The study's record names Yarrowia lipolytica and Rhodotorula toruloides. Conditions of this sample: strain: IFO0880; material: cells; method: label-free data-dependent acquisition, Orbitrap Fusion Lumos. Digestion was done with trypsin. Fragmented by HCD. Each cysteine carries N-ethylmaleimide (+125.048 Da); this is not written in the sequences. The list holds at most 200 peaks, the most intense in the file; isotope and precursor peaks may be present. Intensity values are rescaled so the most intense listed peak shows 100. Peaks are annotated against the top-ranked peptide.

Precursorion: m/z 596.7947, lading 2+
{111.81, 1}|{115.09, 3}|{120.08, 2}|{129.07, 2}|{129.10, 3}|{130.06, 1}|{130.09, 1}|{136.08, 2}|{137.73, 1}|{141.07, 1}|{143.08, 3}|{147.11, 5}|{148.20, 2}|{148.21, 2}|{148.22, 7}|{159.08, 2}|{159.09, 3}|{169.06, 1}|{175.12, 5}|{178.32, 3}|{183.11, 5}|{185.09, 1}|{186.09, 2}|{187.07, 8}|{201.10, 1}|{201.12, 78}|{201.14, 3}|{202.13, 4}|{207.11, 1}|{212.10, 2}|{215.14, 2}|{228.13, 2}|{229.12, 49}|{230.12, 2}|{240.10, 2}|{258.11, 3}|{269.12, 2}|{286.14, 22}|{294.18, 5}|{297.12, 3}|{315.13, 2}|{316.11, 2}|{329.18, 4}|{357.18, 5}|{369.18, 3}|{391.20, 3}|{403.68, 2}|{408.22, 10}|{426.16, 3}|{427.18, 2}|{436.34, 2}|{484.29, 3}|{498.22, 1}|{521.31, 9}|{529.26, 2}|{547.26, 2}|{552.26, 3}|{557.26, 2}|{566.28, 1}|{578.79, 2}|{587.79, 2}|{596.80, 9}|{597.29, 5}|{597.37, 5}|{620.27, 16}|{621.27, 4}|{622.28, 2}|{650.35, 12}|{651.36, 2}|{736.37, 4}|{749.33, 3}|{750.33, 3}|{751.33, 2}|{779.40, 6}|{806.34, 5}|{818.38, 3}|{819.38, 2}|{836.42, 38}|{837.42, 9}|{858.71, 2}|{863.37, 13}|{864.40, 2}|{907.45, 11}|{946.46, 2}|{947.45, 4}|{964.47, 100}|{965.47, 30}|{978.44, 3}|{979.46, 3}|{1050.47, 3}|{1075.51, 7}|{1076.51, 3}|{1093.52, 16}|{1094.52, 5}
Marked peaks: [(147.11, "y1 +K"), (294.18, "y2 +F"), (408.22, "y3 +N"), (521.31, "y4 +L"), (650.35, "y5 +E"), (779.40, "y6 +E"), (836.42, "y7 +G"), (907.45, "y8 +A"), (964.47, "y9 +G"), (1093.52, "y10 +E"), (547.26, "y10^2"), (229.12, "b2 +VE"), (286.14, "b3 +G"), (357.18, "b4 +A"), (129.10, "y1-H2O"), (130.09, "y1-NH3"), (391.20, "y3-NH3"), (946.46, "y9-H2O"), (947.45, "y9-NH3"), (1075.51, "y10-H2O"), (201.12, "a2"), (329.18, "a4"), (587.79, "precursor-H2O^2"), (129.07, "internal GA"), (159.08, "internal EG-CO"), (169.06, "internal EG-H2O"), (186.09, "internal GAG"), (187.07, "internal EG"), (228.13, "internal LN"), (240.10, "internal EGA-H2O"), (258.11, "internal EGA"), (315.13, "internal EGAG"), (316.11, "internal GEE"), (120.08, "imm(F)"), (202.13, "a2 isotope"), (230.12, "b2 isotope"), (651.36, "y5 isotope"), (837.42, "y7 isotope"), (965.47, "y9 isotope"), (1076.51, "y10-H2O isotope"), (1094.52, "y10 isotope")]
Best match: VEGAGEELNFK
Reliability: confident, 99%
Next best: none close
Calculated mass: 1191.5772 Da; Precursor error: -1.9 ppm; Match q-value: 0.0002; Source protein: BY PROTMAP: gi|472586193|gb|EMS23721.1| elongation factor 3 [Rhodosporidium toruloides NP11] gi|647397721|emb|CDR40957.1| RHTO0S05e09714g1_1 [Rhodosporidium toruloides] (FGENESH: predicted gene_12.262, A0A0K3CSR9); Residues: 1031-1041; Protein's organism: Rhodotorula toruloides; Specificity: one end was not made by the enzyme; Order not fixed by the main ion series: none